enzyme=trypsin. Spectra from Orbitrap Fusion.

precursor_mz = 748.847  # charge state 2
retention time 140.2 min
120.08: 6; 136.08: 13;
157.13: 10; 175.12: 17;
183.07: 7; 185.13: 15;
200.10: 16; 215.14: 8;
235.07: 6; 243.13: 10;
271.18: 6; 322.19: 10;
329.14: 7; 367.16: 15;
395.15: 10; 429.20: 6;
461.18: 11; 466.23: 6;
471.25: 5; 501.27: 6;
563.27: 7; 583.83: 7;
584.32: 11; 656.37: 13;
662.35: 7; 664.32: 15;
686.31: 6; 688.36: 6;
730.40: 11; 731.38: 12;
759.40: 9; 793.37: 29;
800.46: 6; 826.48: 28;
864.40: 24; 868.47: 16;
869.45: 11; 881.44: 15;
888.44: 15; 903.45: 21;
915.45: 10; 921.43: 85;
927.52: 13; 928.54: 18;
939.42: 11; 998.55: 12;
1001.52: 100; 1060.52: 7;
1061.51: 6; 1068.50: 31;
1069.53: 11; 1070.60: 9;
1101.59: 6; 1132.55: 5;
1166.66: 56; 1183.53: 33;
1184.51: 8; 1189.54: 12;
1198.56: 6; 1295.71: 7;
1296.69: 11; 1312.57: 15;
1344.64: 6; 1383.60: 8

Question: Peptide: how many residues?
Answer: Length: 14 residues.

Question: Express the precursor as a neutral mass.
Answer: In daltons, 1495.679, from (m/z − 1.00728) × 2.

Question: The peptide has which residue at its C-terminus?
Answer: That is arginine (R).

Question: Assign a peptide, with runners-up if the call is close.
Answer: LAEDFGAETAESTR, 99%

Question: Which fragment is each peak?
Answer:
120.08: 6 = immonium F; 136.08: 13 = ?;
157.13: 10 = a2; 175.12: 17 = y1;
183.07: 7 = ?; 185.13: 15 = b2;
200.10: 16 = ?; 215.14: 8 = ?;
235.07: 6 = ?; 243.13: 10 = ?;
271.18: 6 = ?; 322.19: 10 = ?;
329.14: 7 = ?; 367.16: 15 = ?;
395.15: 10 = ?; 429.20: 6 = b4;
461.18: 11 = ?; 466.23: 6 = ?;
471.25: 5 = ?; 501.27: 6 = ?;
563.27: 7 = y5; 583.83: 7 = ?;
584.32: 11 = ?; 656.37: 13 = ?;
662.35: 7 = ?; 664.32: 15 = y6;
686.31: 6 = b7-H2O; 688.36: 6 = ?;
730.40: 11 = ?; 731.38: 12 = ?;
759.40: 9 = ?; 793.37: 29 = y7;
800.46: 6 = ?; 826.48: 28 = ?;
864.40: 24 = y8; 868.47: 16 = ?;
869.45: 11 = ?; 881.44: 15 = ?;
888.44: 15 = ?; 903.45: 21 = ?;
915.45: 10 = ?; 921.43: 85 = y9;
927.52: 13 = ?; 928.54: 18 = ?;
939.42: 11 = ?; 998.55: 12 = ?;
1001.52: 100 = ?; 1060.52: 7 = ?;
1061.51: 6 = ?; 1068.50: 31 = y10;
1069.53: 11 = ?; 1070.60: 9 = ?;
1101.59: 6 = ?; 1132.55: 5 = ?;
1166.66: 56 = ?; 1183.53: 33 = y11;
1184.51: 8 = ?; 1189.54: 12 = ?;
1198.56: 6 = ?; 1295.71: 7 = ?;
1296.69: 11 = ?; 1312.57: 15 = y12;
1344.64: 6 = ?; 1383.60: 8 = y13

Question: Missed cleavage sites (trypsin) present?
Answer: None.